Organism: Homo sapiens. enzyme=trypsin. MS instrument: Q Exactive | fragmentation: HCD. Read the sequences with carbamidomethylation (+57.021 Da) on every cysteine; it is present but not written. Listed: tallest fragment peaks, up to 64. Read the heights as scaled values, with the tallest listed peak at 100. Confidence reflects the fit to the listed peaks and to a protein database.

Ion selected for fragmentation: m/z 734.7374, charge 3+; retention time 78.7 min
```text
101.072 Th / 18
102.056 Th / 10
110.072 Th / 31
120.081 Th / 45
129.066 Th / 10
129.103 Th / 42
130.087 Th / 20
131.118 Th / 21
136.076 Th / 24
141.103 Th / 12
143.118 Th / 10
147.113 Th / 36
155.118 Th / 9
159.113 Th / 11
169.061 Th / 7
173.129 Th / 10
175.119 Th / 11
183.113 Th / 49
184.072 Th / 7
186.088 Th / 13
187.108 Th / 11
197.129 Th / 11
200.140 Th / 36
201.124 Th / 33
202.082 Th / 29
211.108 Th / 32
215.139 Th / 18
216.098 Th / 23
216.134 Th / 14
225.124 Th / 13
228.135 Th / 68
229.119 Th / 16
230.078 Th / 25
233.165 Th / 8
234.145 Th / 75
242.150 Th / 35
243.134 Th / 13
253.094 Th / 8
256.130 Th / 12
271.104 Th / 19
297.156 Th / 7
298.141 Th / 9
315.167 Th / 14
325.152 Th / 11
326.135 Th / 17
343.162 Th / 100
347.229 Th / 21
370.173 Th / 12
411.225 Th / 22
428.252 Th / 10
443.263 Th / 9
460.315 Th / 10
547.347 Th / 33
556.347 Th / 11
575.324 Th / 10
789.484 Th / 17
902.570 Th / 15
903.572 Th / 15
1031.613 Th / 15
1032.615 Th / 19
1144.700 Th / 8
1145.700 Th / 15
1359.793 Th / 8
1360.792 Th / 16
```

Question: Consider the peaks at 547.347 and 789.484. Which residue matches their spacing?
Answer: The peaks are 242.137 apart, matching lysine (K) with a diglycine remnant of ubiquitin with residue mass 242.138.

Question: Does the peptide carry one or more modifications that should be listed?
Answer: Yes. Modification list: a diglycine remnant of ubiquitin on K14.

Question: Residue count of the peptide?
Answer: Length: 19 residues.

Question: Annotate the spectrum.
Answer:
y1: 147.11
y2: 234.15
y3: 347.23
y4: 460.32
y5: 547.35
y6: 789.48
y7: 902.57
y8: 1031.61
y9: 1144.70
y11: 1359.79
b2: 228.14
b3: 343.16
y1-H2O: 129.10
y1-NH3: 130.09
y2-H2O: 216.13
b2-NH3: 211.11
b3-H2O: 325.15
b3-NH3: 326.14
a2: 200.14
a3: 315.17
internal SV-CO: 159.11
internal SL-CO: 173.13
internal SL-H2O: 183.11
internal NS-H2O: 184.07
internal SV: 187.11
internal SL: 201.12
internal NS: 202.08
internal LE-CO: 215.14
internal SQ: 216.10
internal LE-H2O: 225.12
internal DL: 229.12
internal ND: 230.08
internal QL: 242.15
internal LE: 243.13
internal VSQL: 428.25
internal LK[GG]S: 443.26
internal LK[GG]SL: 556.35
imm. Q: 101.07
imm. E: 102.06
y7 isotope: 903.57
y8 isotope: 1032.62

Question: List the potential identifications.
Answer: LNDLNSSVSQLELK[GG]SLISK
Certainty: 99%
Competing matches: nothing close

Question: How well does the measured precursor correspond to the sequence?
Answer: From the calculated m/z, 734.7374, an error of 0.0 ppm follows.